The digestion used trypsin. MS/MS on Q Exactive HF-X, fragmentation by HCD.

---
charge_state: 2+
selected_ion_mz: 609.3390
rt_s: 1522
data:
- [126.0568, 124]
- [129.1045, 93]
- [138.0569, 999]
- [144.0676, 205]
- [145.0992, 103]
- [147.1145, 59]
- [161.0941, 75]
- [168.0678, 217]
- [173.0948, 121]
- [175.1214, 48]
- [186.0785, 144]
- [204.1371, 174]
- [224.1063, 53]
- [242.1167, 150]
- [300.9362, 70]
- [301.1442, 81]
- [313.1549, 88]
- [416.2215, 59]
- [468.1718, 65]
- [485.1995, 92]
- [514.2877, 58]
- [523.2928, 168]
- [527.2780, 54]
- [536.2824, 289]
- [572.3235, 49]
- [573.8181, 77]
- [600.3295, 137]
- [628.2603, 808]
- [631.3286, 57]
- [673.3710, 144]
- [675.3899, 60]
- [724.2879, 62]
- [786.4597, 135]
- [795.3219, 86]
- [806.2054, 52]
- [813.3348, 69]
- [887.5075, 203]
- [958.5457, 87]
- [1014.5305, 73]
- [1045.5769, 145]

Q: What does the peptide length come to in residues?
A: It has 12 residues.

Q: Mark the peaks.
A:
536.2824,b11^2+
887.5075,y8
204.1371,y2
523.2928,y10^2+
242.1167,b3-18
1045.5769,y10
673.3710,y6
600.3295,parent-18^2+
786.4597,y7
173.0948,b2
145.0992,a2
129.1045,y1-18
313.1549,b4-18
958.5457,y9
573.8181,y11^2+
1014.5305,b10
147.1145,y1
416.2215,y4
514.2877,y10-18^2+
527.2780,b11-18^2+
572.3235,y5

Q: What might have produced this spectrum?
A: ATSATLTRPDGK, probability 99%

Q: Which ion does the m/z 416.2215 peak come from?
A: Peak m/z 416.2215 -> y4: the last 4 residues (PDGK), charge 1+.